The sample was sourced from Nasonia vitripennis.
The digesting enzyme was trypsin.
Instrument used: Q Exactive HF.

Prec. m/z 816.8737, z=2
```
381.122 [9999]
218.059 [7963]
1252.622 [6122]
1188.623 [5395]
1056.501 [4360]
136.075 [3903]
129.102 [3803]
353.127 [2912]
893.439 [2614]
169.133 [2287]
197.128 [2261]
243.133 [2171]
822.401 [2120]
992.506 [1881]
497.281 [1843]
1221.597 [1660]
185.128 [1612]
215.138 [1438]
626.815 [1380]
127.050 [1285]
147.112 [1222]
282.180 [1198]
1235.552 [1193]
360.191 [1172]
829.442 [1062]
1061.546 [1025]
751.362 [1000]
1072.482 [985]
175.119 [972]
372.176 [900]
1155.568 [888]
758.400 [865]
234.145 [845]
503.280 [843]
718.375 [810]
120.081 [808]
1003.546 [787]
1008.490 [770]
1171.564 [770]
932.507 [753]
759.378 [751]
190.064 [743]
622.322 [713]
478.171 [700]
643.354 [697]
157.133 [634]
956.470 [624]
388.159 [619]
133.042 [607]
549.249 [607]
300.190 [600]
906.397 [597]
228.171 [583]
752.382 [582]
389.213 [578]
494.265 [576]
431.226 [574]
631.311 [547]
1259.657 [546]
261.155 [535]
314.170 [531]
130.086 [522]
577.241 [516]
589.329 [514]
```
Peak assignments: 147.112 (y1), 234.145 (y2), 494.265 (y4), 622.322 (y5), 751.362 (y6), 822.401 (y7), 893.439 (y8), 1056.501 (y9), 1155.568 (y10), 1252.622 (y11), 626.815 (y11++), 218.059 (b2), 381.122 (b3), 478.171 (b4), 577.241 (b5), 129.102 (y1-H2O), 130.086 (y1-NH3), 758.400 (y7-CH4SO), 829.442 (y8-CH4SO), 992.506 (y9-CH4SO), 1188.623 (y11-CH4SO), 133.042 (a1), 190.064 (a2), 353.127 (a3), 549.249 (a5), 169.133 (internal PV-CO), 197.128 (internal PV), 360.191 (internal YPV), 431.226 (internal PVYA), 631.311 (internal PVYAAE), 136.075 (imm Y)
Interpretation: C(+57.02)GYPVYAAEQM(+15.99)ISK
Posterior probability: 99%
Modifications: carbamidomethylation on C1 and oxidation on M11; Error: +0.3 ppm; Share of listed intensity explained: 70%; Residues the ladder does not order: C1-G2, M11-I12